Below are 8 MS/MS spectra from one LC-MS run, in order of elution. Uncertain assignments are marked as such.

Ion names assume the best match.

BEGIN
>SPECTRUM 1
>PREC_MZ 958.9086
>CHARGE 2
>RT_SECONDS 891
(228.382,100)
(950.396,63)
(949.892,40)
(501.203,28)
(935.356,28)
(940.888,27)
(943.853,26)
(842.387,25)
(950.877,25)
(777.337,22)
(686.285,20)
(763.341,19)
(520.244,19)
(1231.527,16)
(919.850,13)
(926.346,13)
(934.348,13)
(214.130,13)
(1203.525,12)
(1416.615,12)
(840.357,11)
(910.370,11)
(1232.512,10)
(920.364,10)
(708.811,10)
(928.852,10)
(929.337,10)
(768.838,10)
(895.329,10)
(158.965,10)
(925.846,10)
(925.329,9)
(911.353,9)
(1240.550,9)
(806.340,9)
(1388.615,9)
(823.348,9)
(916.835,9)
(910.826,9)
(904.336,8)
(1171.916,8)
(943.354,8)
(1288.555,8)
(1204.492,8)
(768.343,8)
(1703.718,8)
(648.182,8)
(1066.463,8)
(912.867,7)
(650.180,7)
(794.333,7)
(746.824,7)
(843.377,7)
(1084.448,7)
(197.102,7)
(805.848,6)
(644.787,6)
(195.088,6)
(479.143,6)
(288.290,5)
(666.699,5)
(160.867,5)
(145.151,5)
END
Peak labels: 501.203 = y6, 686.285 = y8, 823.348 = y9, 910.370 = y10, 1084.448 = y12, 1703.718 = y19, 214.130 = b2, 1231.527 = b13, 1288.555 = b14, 644.787 = b14^2, 1416.615 = b15, 708.811 = b15^2, 777.337 = b16^2, 805.848 = b17^2, 1204.492 = y13-17, 197.102 = b2-17, 768.343 = b16-18^2, 768.838 = b16-17^2, 840.357 = b18-18^2, 912.867 = b20-17^2, 1388.615 = a15, 949.892 = prec-18^2, 950.396 = prec-17^2
Potential peptides: {"GRHGSGSGHSSSHGQHGSGSG": "90%"}
Mods: none
Chemical formula: C72H109N33O30
Calculated monoisotopic mass: 1915.8018 Da
Precursor error: +0.4 ppm
Matched intensity: 38%
Backbone bonds with an ion: 9 of 20
Termini: one end was not made by the enzyme

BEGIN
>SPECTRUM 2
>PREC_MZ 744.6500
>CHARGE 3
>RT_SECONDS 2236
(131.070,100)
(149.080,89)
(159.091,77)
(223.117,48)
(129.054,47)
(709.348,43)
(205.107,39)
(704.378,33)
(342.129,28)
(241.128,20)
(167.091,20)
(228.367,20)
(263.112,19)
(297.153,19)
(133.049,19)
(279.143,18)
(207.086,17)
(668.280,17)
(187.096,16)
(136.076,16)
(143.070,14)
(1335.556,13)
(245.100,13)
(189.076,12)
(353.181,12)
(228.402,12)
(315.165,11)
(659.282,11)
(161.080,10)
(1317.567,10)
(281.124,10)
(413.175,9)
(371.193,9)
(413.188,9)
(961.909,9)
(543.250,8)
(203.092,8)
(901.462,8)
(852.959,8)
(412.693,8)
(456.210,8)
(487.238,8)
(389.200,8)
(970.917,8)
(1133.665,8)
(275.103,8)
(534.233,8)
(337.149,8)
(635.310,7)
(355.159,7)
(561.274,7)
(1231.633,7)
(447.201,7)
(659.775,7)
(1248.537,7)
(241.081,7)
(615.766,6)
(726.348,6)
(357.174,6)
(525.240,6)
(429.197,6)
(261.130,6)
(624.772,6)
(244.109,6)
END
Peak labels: 412.693 = b9^2, 456.210 = b10^2, 543.250 = b12^2, 1248.537 = b13, 624.772 = b13^2, 1335.556 = b14, 668.280 = b14^2, 970.917 = b21^2, 167.091 = b3-18^2, 447.201 = b10-18^2, 534.233 = b12-18^2, 615.766 = b13-18^2, 1317.567 = b14-18, 659.282 = b14-18^2, 659.775 = b14-17^2, 961.909 = b21-18^2, 136.076 = imm Y, 159.091 = imm W
Potential peptides: {"GRHGSGSGQSSSYSPYGSGSGWS": "70%"}

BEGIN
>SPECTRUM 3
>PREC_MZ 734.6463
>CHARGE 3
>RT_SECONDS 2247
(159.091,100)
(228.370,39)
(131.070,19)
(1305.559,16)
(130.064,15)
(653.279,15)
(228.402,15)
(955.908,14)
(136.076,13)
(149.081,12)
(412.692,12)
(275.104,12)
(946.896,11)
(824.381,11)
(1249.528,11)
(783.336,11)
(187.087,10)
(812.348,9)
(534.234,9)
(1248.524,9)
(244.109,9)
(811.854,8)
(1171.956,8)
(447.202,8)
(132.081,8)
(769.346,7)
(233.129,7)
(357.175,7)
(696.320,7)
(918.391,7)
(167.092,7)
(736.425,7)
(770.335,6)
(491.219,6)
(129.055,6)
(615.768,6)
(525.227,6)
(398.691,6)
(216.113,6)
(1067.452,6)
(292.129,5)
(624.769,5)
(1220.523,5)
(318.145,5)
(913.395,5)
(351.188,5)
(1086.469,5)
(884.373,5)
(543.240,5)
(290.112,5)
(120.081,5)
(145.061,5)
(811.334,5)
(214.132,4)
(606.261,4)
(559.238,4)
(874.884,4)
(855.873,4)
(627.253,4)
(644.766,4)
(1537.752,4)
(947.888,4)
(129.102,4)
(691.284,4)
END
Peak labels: 292.129 = y2, 214.132 = b2, 351.188 = b3, 696.320 = b8, 824.381 = b9, 412.692 = b9^2, 543.240 = b12^2, 1248.524 = b13, 624.769 = b13^2, 1305.559 = b14, 653.279 = b14^2, 783.336 = b16^2, 811.854 = b17^2, 955.908 = b21^2, 167.092 = b3-18^2, 447.202 = b10-18^2, 491.219 = b11-17^2, 1067.452 = b12-18, 534.234 = b12-18^2, 615.768 = b13-18^2, 644.766 = b14-17^2, 874.884 = b19-18^2, 918.391 = b20-18^2, 946.896 = b21-18^2, 145.061 = int GS, 216.113 = int GW-28, 244.109 = int GW, 318.145 = int YGP, 136.076 = imm Y, 159.091 = imm W, 812.348 = b17^2 M+1, 1249.528 = b13 M+1
Potential peptides: {"GRHGSGSGQSSSYGPYGSGSGWS": "90%"}
Mods: none
Chemical formula: C91H128N30O35
Calculated monoisotopic mass: 2200.9158 Da
Precursor error: +0.6 ppm
Matched intensity: 58%
Backbone bonds with an ion: 10 of 22
Termini: one end was not made by the enzyme

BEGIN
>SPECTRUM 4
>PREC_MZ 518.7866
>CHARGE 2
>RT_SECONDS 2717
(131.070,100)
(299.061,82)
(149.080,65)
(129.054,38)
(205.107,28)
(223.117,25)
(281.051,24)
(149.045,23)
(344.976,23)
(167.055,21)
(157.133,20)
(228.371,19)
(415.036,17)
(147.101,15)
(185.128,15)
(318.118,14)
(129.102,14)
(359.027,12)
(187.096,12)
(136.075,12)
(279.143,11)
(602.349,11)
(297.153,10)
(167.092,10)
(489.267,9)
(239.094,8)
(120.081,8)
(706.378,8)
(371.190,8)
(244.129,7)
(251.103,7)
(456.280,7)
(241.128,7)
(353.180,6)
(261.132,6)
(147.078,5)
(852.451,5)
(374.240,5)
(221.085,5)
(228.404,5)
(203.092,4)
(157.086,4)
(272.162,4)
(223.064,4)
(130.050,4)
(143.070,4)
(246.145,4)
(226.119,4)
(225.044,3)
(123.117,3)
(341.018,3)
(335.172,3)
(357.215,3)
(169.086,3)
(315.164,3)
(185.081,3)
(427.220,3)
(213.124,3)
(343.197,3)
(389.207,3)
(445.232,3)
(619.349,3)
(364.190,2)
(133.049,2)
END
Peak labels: 147.078 = y1, 246.145 = y2, 374.240 = y3, 489.267 = y4, 602.349 = y5, 852.451 = y7, 185.128 = b2, 272.162 = b3, 130.050 = y1-17, 357.215 = y3-17, 157.133 = a2, 136.075 = imm Y
Potential peptides: {"LASYLDKVQ": "90%"}
Mods: none
Chemical formula: C47H77N11O15
Calculated monoisotopic mass: 1035.5601 Da
Precursor error: -1.4 ppm
Matched intensity: 12%
Backbone bonds with an ion: 7 of 8
Termini: one end was not made by the enzyme

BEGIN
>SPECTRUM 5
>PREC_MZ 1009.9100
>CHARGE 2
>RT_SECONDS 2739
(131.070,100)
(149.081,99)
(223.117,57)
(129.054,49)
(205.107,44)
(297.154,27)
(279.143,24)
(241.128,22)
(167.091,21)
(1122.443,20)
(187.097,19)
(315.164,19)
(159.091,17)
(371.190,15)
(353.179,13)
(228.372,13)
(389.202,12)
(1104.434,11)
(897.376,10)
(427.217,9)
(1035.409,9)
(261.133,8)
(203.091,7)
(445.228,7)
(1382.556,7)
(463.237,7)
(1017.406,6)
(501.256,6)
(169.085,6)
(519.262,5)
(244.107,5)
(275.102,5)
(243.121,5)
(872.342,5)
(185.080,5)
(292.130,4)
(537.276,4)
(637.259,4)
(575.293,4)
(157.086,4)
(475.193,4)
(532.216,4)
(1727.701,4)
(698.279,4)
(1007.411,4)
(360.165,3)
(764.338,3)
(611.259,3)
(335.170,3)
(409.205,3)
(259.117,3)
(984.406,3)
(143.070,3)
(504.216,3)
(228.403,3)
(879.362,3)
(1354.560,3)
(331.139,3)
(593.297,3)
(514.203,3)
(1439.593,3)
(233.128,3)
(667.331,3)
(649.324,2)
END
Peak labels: 292.130 = y2, 637.259 = y7, 897.376 = y9, 984.406 = y10, 611.259 = b7, 698.279 = b8, 872.342 = b10, 1035.409 = b11, 1122.443 = b12, 1382.556 = b14, 1439.593 = b15, 1727.701 = b19, 331.139 = y3-18, 475.193 = y5-18, 879.362 = y9-18, 1017.406 = b11-18, 1104.434 = b12-18, 167.091 = a2, 1354.560 = a14, 159.091 = imm W
Potential peptides: {"HGSGSGQSSSYSPYGSGSGWS": "90%"}
Mods: none
Chemical formula: C84H115N25O34
Calculated monoisotopic mass: 2017.8038 Da
Precursor error: +0.8 ppm
Matched intensity: 18%
Backbone bonds with an ion: 8 of 20
Termini: one end was not made by the enzyme

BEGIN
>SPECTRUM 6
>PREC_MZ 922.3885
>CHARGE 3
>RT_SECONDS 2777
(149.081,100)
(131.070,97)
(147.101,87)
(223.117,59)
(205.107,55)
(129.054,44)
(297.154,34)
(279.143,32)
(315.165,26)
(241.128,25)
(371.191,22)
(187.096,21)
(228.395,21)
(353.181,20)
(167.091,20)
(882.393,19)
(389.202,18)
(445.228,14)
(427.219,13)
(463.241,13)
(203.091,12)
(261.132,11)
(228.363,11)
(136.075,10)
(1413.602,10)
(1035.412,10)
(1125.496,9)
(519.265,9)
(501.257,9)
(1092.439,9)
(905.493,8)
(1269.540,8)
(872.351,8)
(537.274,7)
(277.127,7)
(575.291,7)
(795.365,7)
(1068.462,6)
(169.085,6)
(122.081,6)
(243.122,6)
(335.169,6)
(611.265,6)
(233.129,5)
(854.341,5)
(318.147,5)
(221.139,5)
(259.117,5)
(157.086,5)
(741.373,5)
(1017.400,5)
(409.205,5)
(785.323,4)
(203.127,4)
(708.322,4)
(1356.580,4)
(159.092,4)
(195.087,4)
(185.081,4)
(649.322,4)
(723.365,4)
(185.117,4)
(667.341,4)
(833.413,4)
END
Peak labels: 708.322 = y6, 795.365 = y7, 882.393 = y8, 1068.462 = y9, 1125.496 = y10, 1269.540 = y12, 1356.580 = y13, 1413.602 = y14, 195.087 = b2, 785.323 = b9, 872.351 = b10, 1035.412 = b11, 1092.439 = b12, 854.341 = b10-18, 1017.400 = b11-18, 167.091 = a2, 136.075 = imm Y, 159.092 = imm W
Potential peptides: {"HGSGSGQSSSYGPYGSGSGWSSSRGPYE": "99%"}
Mods: none
Chemical formula: C116H161N35O45
Calculated monoisotopic mass: 2764.1386 Da
Precursor error: +1.8 ppm
Matched intensity: 14%
Backbone bonds with an ion: 13 of 27
Termini: one end was not made by the enzyme

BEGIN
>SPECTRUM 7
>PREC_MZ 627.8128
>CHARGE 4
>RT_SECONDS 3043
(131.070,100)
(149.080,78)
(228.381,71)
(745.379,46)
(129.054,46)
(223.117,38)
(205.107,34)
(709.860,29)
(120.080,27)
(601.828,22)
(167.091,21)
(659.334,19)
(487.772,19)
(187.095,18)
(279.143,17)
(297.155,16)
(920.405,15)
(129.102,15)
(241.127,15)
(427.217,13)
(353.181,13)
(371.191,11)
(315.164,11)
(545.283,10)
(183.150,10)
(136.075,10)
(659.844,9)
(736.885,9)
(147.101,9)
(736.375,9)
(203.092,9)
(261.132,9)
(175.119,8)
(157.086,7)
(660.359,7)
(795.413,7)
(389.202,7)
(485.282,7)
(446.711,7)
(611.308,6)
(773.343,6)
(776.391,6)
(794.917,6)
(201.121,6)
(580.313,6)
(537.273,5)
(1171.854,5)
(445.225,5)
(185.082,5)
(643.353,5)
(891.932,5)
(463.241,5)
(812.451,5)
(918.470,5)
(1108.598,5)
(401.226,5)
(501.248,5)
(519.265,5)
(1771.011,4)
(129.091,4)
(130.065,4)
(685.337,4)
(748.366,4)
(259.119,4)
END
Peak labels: 175.119 = y1, 660.359 = y6, 487.772 = y9^2, 545.283 = y10^2, 601.828 = y11^2, 659.334 = y12^2, 709.860 = y13^2, 745.379 = y14^2, 794.917 = y15^2, 773.343 = b8, 920.405 = b9, 736.375 = y14-18^2, 389.202 = int STTV, 120.080 = imm F, 795.413 = y15^2 M+1
Potential peptides: {"GSNDKVGDFVATDLDTGRPSTTVR": "90%"}
Mods: none
Chemical formula: C104H170N32O40
Calculated monoisotopic mass: 2507.2252 Da
Precursor error: -1.2 ppm
Matched intensity: 25%
Backbone bonds with an ion: 10 of 23
Termini: one end was not made by the enzyme

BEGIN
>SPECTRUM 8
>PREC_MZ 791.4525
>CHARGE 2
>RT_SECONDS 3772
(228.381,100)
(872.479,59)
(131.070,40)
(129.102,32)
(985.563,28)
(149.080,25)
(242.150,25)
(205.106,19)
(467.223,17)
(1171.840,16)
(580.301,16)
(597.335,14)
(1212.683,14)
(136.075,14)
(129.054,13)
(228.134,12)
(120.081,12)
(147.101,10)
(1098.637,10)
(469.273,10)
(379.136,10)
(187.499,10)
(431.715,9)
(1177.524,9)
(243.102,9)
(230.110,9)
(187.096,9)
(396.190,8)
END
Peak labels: 872.479 = y10, 985.563 = y11, 1098.637 = y12, 1212.683 = y13, 242.150 = b3, 597.335 = b6, 467.223 = b5-17, 580.301 = b6-17, 469.273 = int LQNI
Potential peptides: {"GALQNIIPASTGAAKAV": "90%"}
Mods: none
Chemical formula: C69H120N20O22
Calculated monoisotopic mass: 1580.8886 Da
Precursor error: +1.2 ppm
Matched intensity: 35%
Backbone bonds with an ion: 5 of 16
Termini: one end was not made by the enzyme

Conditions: Species in the dataset: Homo sapiens and Mus musculus. The study identifies protein partners of endogenous LINE-1 ORF1p in differentiated dopaminergic neurons (human LUHMES and mouse MN9D) by immunoprecipitation with ORF1p antibodies versus rabbit IgG control, followed by quantitative LC-MS/MS. Lysates of differentiated neurons immunoprecipitated with antibody-coupled magnetic beads (ORF1p or IgG), on-bead trypsin/LysC digestion, C18 StageTip cleanup; nanoLC C18 50 cm, Orbitrap Exploris 480, DDA (LUHMES) or DIA (MN9D). Recorded for this sample: material: differentiated dopaminergic neurons. Digestion protease: trypsin. These are HCD spectra acquired on Orbitrap Exploris 480.